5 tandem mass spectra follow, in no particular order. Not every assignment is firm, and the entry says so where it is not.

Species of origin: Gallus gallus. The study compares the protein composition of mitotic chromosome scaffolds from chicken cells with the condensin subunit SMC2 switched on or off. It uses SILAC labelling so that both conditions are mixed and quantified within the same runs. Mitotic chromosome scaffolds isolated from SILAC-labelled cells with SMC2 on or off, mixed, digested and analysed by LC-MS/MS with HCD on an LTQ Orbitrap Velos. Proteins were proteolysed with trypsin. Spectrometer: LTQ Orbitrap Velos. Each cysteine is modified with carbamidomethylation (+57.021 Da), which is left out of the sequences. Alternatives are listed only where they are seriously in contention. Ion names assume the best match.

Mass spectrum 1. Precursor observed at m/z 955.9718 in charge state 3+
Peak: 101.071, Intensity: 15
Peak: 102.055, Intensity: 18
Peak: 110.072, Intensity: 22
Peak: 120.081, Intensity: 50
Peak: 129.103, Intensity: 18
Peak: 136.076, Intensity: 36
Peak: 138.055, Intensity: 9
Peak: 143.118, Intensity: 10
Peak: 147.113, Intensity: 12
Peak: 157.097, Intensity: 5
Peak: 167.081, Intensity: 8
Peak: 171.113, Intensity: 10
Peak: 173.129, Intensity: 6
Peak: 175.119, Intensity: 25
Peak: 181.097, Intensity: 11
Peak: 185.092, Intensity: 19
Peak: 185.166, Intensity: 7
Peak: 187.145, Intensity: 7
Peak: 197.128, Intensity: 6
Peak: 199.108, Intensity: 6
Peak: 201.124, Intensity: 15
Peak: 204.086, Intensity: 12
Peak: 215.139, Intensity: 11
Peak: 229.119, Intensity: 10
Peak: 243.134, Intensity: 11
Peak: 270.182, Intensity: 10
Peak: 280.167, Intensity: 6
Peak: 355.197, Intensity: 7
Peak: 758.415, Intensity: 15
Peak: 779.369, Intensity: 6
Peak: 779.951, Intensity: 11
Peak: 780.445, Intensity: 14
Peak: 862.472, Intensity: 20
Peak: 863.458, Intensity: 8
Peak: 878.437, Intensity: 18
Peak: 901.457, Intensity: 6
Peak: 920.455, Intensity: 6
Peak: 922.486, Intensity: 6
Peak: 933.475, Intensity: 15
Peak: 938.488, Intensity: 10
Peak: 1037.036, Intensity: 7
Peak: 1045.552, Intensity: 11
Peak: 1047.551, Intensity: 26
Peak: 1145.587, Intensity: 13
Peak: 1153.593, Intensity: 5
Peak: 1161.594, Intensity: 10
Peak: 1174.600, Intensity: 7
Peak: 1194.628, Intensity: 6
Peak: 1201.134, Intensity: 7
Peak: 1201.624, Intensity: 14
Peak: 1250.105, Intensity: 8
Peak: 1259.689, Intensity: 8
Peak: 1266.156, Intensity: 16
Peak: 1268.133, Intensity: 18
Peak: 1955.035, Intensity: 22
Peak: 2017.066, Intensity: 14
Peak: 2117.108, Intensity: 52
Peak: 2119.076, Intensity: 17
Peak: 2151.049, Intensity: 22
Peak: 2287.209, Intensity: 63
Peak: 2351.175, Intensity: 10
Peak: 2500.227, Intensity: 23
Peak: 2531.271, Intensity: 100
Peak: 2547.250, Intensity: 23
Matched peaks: none
Shortlist: no reliable match

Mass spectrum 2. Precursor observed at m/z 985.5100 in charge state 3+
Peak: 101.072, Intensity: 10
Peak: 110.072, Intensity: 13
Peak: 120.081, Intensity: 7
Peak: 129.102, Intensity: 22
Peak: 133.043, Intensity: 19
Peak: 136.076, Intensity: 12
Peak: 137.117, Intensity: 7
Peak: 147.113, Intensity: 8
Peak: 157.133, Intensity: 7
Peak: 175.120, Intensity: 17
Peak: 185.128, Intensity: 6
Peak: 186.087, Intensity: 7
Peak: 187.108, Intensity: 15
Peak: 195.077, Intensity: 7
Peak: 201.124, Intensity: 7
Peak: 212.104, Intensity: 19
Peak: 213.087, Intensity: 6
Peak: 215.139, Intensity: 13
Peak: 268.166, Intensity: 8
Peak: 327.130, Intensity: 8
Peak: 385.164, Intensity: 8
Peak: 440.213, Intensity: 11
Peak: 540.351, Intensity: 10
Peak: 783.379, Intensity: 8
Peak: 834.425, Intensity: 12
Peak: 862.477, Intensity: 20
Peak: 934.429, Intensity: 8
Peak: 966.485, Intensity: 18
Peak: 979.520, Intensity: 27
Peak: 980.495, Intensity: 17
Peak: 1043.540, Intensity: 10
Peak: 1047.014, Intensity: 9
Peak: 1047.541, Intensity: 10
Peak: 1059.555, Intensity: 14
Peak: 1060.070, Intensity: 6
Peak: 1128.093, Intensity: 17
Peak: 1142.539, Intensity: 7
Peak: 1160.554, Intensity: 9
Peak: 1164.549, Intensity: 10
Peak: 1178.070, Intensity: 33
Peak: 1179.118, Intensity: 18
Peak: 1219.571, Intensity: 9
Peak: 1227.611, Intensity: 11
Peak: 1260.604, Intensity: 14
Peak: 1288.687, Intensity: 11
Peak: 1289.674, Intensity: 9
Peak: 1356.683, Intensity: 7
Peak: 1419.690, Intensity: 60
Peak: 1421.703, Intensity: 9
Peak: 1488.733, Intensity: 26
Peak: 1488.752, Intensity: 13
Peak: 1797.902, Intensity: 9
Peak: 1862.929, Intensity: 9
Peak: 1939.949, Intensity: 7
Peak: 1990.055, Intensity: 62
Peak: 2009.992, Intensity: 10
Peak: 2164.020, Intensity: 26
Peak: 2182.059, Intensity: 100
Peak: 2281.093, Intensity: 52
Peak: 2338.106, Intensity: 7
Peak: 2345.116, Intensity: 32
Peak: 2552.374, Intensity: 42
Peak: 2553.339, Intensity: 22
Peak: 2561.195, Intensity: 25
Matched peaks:
1990.06 → y17
2552.37 → y22
979.52 → p-H2O 3+
862.48 → y7
133.04 → immonium C(cam)
175.12 → y1
1128.09 → y19 2+
980.50 → b17-H2O 2+
1059.56 → y18 2+
215.14 → a2
110.07 → immonium H
136.08 → immonium Y
1288.69 → y11
1047.01 → b18 2+
268.17 → PAV internal
1356.68 → y23 2+
Shortlist:
1. EICPVTHKPAVYRDPITDIPYSNIR - fairly confident, 90%
Formula: C132H208N36O39S
Precursor mass error: -1.3 ppm
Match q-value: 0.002

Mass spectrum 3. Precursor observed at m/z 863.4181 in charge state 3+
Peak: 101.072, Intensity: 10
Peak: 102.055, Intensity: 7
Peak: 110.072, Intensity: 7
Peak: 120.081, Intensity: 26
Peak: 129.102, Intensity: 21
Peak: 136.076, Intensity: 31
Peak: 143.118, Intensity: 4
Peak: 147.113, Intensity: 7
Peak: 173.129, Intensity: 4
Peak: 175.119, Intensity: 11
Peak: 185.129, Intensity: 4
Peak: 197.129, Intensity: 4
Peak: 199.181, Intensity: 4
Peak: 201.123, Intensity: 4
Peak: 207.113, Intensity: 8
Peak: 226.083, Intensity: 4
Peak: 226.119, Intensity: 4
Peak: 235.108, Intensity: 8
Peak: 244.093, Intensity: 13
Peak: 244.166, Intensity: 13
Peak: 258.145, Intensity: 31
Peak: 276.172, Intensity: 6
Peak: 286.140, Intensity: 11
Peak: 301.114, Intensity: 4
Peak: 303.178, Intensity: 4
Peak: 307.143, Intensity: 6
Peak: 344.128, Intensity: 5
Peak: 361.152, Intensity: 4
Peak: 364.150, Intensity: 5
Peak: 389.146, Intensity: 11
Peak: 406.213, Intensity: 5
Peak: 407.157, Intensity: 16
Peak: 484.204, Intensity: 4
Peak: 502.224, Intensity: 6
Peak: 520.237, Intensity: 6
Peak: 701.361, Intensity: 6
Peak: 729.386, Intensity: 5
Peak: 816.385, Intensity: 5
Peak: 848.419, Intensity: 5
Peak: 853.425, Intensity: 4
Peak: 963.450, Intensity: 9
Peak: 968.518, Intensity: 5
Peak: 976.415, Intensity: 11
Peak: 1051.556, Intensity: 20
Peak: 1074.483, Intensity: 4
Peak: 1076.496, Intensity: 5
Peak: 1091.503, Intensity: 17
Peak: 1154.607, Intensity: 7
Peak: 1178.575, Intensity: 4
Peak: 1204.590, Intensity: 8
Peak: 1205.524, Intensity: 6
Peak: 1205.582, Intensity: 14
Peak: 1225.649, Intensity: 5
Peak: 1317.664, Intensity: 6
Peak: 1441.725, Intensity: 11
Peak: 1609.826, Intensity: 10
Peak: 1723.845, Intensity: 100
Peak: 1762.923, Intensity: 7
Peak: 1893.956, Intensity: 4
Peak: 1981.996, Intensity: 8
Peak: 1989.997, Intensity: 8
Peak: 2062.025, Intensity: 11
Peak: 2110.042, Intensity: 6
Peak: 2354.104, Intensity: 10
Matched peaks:
136.08 → immonium Y
120.08 → immonium F
389.15 → ICD internal
2062.03 → y17
976.42 → y8
175.12 → y1
101.07 → immonium Q
207.11 → a2
235.11 → b2
102.06 → immonium E
701.36 → y6
816.39 → y7
364.15 → b3
361.15 → SIC internal
Shortlist:
1. YAEYFLRPMLQSICDNSPEVR - fairly confident, 90%
Formula: C114H174N30O35S2
Precursor mass error: +4.8 ppm
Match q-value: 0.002

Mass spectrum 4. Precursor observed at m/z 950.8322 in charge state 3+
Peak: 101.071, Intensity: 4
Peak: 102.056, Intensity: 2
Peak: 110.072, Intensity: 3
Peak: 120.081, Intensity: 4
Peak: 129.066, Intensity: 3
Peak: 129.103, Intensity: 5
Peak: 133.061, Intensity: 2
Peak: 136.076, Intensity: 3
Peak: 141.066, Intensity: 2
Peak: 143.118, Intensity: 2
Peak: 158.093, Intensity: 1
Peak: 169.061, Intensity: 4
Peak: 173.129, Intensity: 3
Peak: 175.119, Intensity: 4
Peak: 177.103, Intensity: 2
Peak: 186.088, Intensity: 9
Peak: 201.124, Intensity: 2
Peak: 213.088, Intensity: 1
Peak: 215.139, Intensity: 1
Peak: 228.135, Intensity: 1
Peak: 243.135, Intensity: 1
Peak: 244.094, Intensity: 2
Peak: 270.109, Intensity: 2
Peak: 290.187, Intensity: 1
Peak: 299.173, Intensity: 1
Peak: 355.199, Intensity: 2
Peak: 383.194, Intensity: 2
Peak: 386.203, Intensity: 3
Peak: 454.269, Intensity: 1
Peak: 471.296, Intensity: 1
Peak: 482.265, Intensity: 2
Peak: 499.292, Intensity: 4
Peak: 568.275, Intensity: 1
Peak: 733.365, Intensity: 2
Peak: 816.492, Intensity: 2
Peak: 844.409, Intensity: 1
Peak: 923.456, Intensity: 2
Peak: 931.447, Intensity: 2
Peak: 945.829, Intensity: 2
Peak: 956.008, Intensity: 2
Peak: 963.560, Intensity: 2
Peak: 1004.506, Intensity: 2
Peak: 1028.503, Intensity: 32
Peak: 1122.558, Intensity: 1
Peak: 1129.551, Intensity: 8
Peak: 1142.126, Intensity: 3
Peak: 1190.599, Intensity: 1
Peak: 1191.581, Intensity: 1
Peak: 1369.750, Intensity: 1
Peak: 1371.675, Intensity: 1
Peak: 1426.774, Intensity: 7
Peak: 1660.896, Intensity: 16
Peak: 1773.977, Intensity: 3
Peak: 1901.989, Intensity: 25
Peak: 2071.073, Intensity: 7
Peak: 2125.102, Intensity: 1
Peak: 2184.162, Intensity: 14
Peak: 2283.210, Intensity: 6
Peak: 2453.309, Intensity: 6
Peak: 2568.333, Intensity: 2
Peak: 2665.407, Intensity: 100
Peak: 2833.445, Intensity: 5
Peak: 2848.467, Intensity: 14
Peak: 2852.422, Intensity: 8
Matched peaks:
2665.41 → y25
1660.90 → y16
2184.16 → y20
186.09 → b2
1426.77 → y14
2071.07 → y19
2453.31 → y23
2283.21 → y21
101.07 → immonium Q
175.12 → y1
120.08 → immonium F
169.06 → b2-NH3
173.13 → LS-CO internal
129.07 → GA internal
1142.13 → y21 2+
110.07 → immonium H
1773.98 → y17
201.12 → LS internal
482.27 → PDGLV internal
956.01 → y18 2+
816.49 → y8
963.56 → y9
383.19 → PDGL internal
2568.33 → y24
270.11 → PDG internal
1190.60 → b11
158.09 → a2
213.09 → PD internal
228.14 → GAV internal
1369.75 → y13
215.14 → TL internal
568.28 → b6
Shortlist:
1. GQPDGLVLCHLPHGPTAHFTLSGAVLR - confident, 99%
Formula: C127H200N38O35S
Precursor mass error: -0.4 ppm
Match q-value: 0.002

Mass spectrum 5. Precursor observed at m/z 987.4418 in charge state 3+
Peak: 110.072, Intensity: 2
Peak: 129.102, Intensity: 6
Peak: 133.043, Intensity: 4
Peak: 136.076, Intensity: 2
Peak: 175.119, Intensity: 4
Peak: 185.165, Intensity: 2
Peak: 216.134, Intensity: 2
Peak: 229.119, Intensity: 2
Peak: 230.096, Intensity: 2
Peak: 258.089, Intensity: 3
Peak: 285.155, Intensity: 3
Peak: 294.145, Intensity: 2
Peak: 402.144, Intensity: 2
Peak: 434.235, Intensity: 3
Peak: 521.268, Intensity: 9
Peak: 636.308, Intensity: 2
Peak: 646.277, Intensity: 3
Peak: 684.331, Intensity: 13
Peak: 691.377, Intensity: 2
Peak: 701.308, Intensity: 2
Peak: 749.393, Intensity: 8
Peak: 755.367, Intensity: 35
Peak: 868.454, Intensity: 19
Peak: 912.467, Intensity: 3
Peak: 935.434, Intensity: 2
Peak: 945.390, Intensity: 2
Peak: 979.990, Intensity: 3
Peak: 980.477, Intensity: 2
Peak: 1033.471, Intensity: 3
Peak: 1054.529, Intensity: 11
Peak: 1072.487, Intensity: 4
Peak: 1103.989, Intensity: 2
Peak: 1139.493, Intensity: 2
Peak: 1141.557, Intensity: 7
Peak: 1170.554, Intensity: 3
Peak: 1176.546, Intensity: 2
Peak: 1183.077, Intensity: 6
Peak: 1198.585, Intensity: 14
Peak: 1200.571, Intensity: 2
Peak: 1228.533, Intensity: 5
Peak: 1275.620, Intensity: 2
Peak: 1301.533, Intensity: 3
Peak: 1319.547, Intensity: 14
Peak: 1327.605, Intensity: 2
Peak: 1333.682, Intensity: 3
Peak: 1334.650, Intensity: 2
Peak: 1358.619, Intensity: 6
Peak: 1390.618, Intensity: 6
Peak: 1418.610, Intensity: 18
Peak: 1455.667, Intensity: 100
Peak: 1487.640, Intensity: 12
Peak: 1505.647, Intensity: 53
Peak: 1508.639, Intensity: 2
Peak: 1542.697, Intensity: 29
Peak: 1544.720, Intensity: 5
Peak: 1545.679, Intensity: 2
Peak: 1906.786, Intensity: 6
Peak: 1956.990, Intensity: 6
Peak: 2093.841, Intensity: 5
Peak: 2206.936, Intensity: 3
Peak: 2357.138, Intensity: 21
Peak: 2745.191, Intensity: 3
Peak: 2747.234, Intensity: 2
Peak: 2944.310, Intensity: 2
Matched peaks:
1455.67 → y13
1505.65 → b13
755.37 → y7
1542.70 → y14
868.45 → y8
1418.61 → b12
1319.55 → b11
1198.59 → y11
684.33 → y6
1487.64 → b13-H2O
1054.53 → y9
521.27 → y5
749.39 → b7
1141.56 → y10
1358.62 → y12
1390.62 → a12
1906.79 → b17
133.04 → immonium C(cam)
175.12 → y1
1072.49 → b9
1301.53 → b11-H2O
434.24 → y4
2745.19 → y24
258.09 → PC internal
701.31 → PCGSWI internal
110.07 → immonium H
636.31 → b6
216.13 → b2
230.10 → PC-CO internal
945.39 → b17-NH3 2+
136.08 → immonium Y
402.14 → SPCG internal
Shortlist:
1. SKGPEHIYCSCVSPCGSWIAYSTASR - confident, 98%
Formula: C126H190N36O41S3
Precursor mass error: -0.5 ppm
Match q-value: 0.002